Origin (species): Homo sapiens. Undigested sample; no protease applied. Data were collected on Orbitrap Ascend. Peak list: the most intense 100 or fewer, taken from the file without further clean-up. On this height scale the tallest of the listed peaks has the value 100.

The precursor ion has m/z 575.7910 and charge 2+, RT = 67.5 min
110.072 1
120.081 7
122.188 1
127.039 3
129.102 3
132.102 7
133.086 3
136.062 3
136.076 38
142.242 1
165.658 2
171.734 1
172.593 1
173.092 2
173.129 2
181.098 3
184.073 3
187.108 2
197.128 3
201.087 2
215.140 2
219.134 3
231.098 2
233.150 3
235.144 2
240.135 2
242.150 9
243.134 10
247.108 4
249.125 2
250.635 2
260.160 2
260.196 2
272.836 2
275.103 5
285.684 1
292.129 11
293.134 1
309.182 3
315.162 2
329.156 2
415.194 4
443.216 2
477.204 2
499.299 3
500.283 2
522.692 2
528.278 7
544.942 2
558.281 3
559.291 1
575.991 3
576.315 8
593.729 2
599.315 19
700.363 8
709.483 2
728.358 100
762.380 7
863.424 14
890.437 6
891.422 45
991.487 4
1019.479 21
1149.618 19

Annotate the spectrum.
| m/z | ion |
|---|---|
| 132.102 | y1 +L |
| 260.160 | y2 +Q |
| 415.194 | b3 +REE |
| 528.278 | b4 +I |
| 599.315 | b5 +A |
| 728.358 | b6 +E |
| 891.422 | b7 +Y |
| 1019.479 | b8 +Q |
| 242.150 | y2-H2O |
| 243.134 | y2-NH3 |
| 500.283 | a4 |
| 700.363 | a6 |
| 863.424 | a7 |
| 991.487 | a8 |
| 173.092 | int(AE-CO) |
| 201.087 | int(AE) |
| 292.129 | int(YQ) |
| 443.216 | int(EEIA) |
| 136.076 | imm Y |
| 293.134 | int(YQ) iso1 |

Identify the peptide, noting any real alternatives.
REEIAEYQL 99%

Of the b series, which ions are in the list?
b3, b4, b5, b6, b7 and b8.

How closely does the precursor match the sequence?
We calculate m/z 575.7906, so the error is +0.7 ppm.

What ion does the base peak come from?
At m/z 728.358 the ion is b6, which denotes the first 6 residues (REEIAE), charge 1+.